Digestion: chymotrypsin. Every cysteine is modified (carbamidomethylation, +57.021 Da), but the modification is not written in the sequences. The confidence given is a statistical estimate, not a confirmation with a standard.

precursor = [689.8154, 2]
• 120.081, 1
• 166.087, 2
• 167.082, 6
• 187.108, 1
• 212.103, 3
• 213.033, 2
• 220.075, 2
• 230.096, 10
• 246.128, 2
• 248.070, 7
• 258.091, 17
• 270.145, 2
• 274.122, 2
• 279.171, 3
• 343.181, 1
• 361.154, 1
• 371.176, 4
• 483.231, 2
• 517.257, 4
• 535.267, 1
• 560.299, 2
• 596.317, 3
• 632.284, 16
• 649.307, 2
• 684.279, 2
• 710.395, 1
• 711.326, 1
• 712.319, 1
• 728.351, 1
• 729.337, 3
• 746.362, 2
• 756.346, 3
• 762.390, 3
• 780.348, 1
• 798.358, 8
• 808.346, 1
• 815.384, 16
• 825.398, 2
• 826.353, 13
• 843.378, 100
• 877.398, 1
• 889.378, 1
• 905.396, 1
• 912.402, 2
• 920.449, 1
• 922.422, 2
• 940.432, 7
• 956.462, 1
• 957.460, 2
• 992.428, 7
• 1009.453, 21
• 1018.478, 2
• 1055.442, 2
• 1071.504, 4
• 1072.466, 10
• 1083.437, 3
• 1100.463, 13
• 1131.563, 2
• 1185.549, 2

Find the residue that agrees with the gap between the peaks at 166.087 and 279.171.
The gap is 113.084, which matches leucine or isoleucine (L/I), residue mass 113.084.

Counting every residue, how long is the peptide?
Number of residues: 11.

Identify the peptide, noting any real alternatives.
1. SCIRDPNPCIF, 99%

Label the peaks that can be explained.
120.081 -> immonium F, 166.087 -> y1, 212.103 -> PN internal, 220.075 -> a2, 230.096 -> PC-CO internal, 246.128 -> CI-CO internal, 248.070 -> b2, 258.091 -> PC internal, 274.122 -> CI internal, 279.171 -> y2, 361.154 -> b3, 371.176 -> PCI internal, 483.231 -> RDPN internal, 517.257 -> b4, 632.284 -> b5, 711.326 -> b6-H2O, 729.337 -> b6, 815.384 -> a7, 826.353 -> b7-NH3, 843.378 -> b7, 922.422 -> b8-H2O, 940.432 -> b8, 1018.478 -> y8, 1072.466 -> a9, 1083.437 -> b9-NH3, 1100.463 -> b9, 1131.563 -> y9